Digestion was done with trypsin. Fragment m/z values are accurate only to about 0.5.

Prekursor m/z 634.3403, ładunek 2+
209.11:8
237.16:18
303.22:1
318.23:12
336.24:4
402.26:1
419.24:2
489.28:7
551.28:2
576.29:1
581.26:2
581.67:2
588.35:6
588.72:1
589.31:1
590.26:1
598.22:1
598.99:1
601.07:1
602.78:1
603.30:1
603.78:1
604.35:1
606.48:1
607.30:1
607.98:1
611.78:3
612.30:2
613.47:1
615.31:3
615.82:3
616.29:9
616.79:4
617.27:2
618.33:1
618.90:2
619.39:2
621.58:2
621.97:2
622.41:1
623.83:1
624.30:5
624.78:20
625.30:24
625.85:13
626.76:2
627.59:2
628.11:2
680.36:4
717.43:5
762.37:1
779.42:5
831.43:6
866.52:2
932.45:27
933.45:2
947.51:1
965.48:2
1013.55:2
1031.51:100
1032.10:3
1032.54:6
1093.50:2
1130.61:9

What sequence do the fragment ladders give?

The uncharged mass of the precursor at m/z 634.3403 (2+) is 1266.666 Da.

y-ion series, C-terminus onward, starting at 19.018 (water plus a proton):
y(n) 489.28: +470.26 = a gap, not read here
y(n) 588.35: +99.07 = V
y(n) 717.43: +129.08 = E
y(n) 831.43: +114.00 = N
y(n) 932.45: +101.02 = T
y(n) 1031.51: +99.06 = V
y(n) 1130.61: +99.10 = V
Delta (MH+ - last y): 137.06 = H

The b-ion series, read from the N-terminus, with a start of 1.007 (one proton):
b2 237.16: +236.15 = a gap that could be H + V
b3 336.24: +99.08 = V
b(n) 680.36: +344.12 = a gap, not read here
b(n) 779.42: +99.06 = V
b(n) 1093.50: +314.08 = a gap that could be K/Q + W
From the last b ion up to MH+ less water: 156.16 = R

Together the steps give HVVTNEV{314.08}R, with each open stretch written as its mass.

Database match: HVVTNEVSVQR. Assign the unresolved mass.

SVQ weighs 314.159, for the gap of 314.08.
The whole peptide comes to 1266.668 Da, against 1266.666 measured.

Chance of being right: 99%
Marked peaks: y4 489.28; y5 588.35; y6 717.43; y7 831.43; y8 932.45; y9 1031.51; y10 1130.61; b2 237.16; b3 336.24; b6 680.36; b7 779.42; b10 1093.50; b3-H2O 318.23; a2 209.11; precursor-H2O^2 625.30; y8 M+1 933.45